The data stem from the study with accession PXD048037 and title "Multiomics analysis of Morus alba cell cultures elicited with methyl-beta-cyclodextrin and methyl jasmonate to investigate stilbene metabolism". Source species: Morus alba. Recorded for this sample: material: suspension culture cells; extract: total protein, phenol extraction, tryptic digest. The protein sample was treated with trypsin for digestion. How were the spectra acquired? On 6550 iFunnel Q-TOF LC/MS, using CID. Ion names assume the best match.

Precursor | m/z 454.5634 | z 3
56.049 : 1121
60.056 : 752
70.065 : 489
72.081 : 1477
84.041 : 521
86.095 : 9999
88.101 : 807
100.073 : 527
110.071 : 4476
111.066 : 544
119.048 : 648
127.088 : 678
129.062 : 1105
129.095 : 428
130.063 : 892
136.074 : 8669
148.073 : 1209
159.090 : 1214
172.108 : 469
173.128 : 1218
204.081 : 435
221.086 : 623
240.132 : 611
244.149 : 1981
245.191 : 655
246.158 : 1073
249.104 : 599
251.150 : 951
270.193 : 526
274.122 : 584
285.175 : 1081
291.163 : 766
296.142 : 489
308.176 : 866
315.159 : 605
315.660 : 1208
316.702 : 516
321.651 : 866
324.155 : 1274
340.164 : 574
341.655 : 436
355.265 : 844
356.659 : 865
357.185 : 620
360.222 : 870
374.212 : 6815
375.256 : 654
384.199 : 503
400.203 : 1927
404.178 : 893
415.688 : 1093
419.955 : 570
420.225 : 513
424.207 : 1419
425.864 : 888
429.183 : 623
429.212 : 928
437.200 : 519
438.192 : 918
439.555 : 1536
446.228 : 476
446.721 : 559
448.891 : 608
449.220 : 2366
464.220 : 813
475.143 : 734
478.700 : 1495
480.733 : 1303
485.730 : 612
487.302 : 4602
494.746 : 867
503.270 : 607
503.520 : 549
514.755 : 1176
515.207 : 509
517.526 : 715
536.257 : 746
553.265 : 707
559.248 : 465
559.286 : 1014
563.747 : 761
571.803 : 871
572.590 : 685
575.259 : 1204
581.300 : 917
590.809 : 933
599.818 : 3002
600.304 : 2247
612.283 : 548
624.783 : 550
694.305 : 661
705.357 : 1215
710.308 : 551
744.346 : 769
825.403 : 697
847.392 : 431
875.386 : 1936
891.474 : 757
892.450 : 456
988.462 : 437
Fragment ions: 246.16 -> y2 +AR; 374.21 -> y3 +Q; 487.30 -> y4 +L; 244.15 -> y4^2; 446.23 -> y7^2 +WSM; 514.76 -> y8^2 +H; 599.82 -> y10^2 +GL; 744.35 -> b6; 875.39 -> b7 +M; 438.19 -> b7^2; 988.46 -> b8 +L; 494.75 -> b8^2; 357.19 -> y3-17; 590.81 -> y10-18^2; 429.18 -> b7-18^2; 485.73 -> b8-18^2; 847.39 -> a7; 448.89 -> prec-17^3; 251.15 -> LH internal; 86.10 -> Imm-L/I; 110.07 -> Imm-H; 136.07 -> Imm-Y; 159.09 -> Imm-W
Peptide call: YGLHWSMLQAR
Chance of being right: 99%
PTMs: none
Theoretical neutral mass: 1360.6710 Da
Error: -1.9 ppm
Explained intensity: 45%
Backbone bonds with an ion: 7 of 10
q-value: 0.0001
From protein: L-ascorbate oxidase-like protein (L484_013221, W9SSL4)
Position in protein: 313-323
Residues the ladder does not order: G2-L3, W5-S6, A10-R11